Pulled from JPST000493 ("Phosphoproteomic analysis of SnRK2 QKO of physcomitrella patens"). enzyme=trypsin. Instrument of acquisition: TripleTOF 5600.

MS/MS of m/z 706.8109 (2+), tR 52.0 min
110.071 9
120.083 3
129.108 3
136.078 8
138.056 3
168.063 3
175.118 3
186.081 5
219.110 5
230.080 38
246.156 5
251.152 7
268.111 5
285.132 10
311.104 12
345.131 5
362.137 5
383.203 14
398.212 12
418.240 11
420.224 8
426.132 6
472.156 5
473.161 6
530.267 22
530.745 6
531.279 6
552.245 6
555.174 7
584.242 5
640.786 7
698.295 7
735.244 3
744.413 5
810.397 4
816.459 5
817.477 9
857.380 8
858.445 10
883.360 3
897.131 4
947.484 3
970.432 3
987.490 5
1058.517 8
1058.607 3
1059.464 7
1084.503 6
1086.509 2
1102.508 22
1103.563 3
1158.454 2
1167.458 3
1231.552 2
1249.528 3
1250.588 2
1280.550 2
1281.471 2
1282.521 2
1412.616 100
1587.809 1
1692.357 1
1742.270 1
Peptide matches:
  YM(ox)DENTIFHLN (99%)
Precursor mass error: -0.4 ppm
Intensity explained: 53%
Backbone bonds with an ion: 9 of 10
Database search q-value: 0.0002
Termini: one end was not made by the enzyme
Order not fixed by the main ion series: T6-I7
Peak identities:
| m/z | ion |
|---|---|
| 110.071 | Imm-H |
| 120.083 | Imm-F |
| 136.078 | Imm-Y |
| 311.104 | b2 |
| 383.203 | y3 |
| 426.132 | b3 |
| 530.267 | y4 |
| 555.174 | b4 |
| 584.242 | b9^2 |
| 640.786 | b10^2 |
| 698.295 | parent-NH3^2 |
| 744.413 | y6 |
| 858.445 | y7 |
| 883.360 | b7 |
| 987.490 | y8 |
| 1084.503 | y9-H2O |
| 1102.508 | y9 |
| 1167.458 | b9 |
| 1231.552 | y10-H2O |
| 1249.528 | y10 |
| 1280.550 | b10 |
| 1412.616 | parent |